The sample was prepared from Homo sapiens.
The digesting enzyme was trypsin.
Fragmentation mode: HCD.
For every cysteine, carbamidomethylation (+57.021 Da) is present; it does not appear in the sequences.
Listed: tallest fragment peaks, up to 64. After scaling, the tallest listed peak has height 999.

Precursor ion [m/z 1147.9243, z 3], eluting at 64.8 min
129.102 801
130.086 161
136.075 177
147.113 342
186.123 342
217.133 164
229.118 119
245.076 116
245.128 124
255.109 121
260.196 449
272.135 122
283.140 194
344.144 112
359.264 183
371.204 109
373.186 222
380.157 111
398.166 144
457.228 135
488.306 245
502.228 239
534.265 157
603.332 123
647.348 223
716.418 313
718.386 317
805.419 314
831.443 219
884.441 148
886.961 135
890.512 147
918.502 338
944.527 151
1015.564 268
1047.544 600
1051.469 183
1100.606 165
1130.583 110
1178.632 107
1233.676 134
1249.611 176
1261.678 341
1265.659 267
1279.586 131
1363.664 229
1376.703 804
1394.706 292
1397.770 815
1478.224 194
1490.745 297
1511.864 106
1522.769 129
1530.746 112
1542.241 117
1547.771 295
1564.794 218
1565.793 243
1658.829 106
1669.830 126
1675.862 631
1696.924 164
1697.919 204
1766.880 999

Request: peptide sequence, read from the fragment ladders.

The 3+ precursor at m/z 1147.9243 corresponds to a neutral mass of 3440.751 Da.

y-ion ladder, read starting at the C-terminus, from H2O plus a proton (19.018):
y1 147.113: +128.095 = K
y2 260.196: +113.083 = L/I
y3 359.264: +99.068 = V
y4 488.306: +129.042 = E
y5 603.332: +115.026 = D
y6 716.418: +113.086 = L/I
y7 831.443: +115.025 = D
y8 944.527: +113.084 = L/I
y9 1015.564: +71.037 = A
y10 1178.632: +163.068 = Y
y11 1265.659: +87.027 = S
y12 1394.706: +129.047 = E
y13 1522.769: +128.063 = Q
y14 1669.830: +147.061 = F
y15 1766.880: +97.050 = P
Spacing between the final y ion and MH+: 1674.88 = an open gap

Reading the b ions from the N-terminus, with a proton (1.007) as the start:
b2 272.135: +271.128 = possibly D + R
b3 371.204: +99.069 = V
b4 534.265: +163.061 = Y
b5 647.348: +113.083 = L/I
b6 718.386: +71.038 = A
b7 805.419: +87.033 = S
b8 918.502: +113.083 = L/I
b9 1047.544: +129.042 = E
b11 1261.678: +214.134 = possibly L/I + T
b12 1376.703: +115.025 = D
b13 1490.745: +114.042 = N
b14 1547.771: +57.026 = G
b15 1675.862: +128.091 = K

What the steps support is [271.128]VYLASLE[214.134]DNGKPFQESYALDLDEVLK; they leave the rest open. L stands for leucine or isoleucine, which have the same mass.

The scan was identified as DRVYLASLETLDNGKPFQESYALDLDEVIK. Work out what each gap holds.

271.128 = DR (calculated 271.128)
214.134 = TL (calculated 214.132)
Calculated mass 3440.735 Da; observed 3440.751 Da.

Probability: 0.99
Assignments: 147.113 y1+ | 260.196 y2+ | 359.264 y3+ | 488.306 y4+ | 603.332 y5+ | 716.418 y6+ | 831.443 y7+ | 944.527 y8+ | 1015.564 y9+ | 1178.632 y10+ | 1265.659 y11+ | 1394.706 y12+ | 1522.769 y13+ | 1669.830 y14+ | 1766.880 y15+ | 272.135 b2+ | 371.204 b3+ | 534.265 b4+ | 647.348 b5+ | 718.386 b6+ | 805.419 b7+ | 918.502 b8+ | 1047.544 b9+ | 1261.678 b11+ | 1376.703 b12+ | 1490.745 b13+ | 1547.771 b14+ | 1675.862 b15+ | 886.961 b16++ | 1249.611 b22++ | 1363.664 b24++ | 1542.241 b27++ | 129.102 y1-H2O+ | 130.086 y1-NH3+ | 255.109 b2-NH3+ | 1130.583 b10-H2O+ | 1530.746 b14-NH3+ | 1658.829 b15-NH3+ | 890.512 a8+ | 1233.676 a11+ | 186.123 int. GK | 217.133 int. PF-CO | 229.118 int. LD | 245.076 int. DE | 245.128 int. PF | 344.144 int. DLD | 373.186 int. PFQ | 457.228 int. LDLD | 502.228 int. PFQE | 136.075 imm. Y